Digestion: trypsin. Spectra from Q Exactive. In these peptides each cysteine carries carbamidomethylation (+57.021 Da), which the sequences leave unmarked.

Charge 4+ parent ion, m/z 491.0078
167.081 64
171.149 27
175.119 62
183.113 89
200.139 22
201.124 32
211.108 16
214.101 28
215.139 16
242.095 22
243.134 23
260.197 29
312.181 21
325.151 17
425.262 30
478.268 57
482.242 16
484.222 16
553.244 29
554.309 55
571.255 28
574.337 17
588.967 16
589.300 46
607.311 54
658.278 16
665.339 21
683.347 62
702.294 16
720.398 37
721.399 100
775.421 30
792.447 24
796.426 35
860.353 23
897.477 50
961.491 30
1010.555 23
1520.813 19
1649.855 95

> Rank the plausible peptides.
EVNLDDHKLTLEELHR
Certainty: high, 99%

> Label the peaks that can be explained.
175.119 (y1), 201.124 (a2), 211.108 (b2-18), 312.181 (y2), 325.151 (b3-18), 425.262 (y3), 554.309 (y4), 665.339 (y5-18), 683.347 (y5), 796.426 (y6), 897.477 (y7), 1010.555 (y8), 1649.855 (b14)

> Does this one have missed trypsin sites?
No cut occurred after K8, so the count is 1.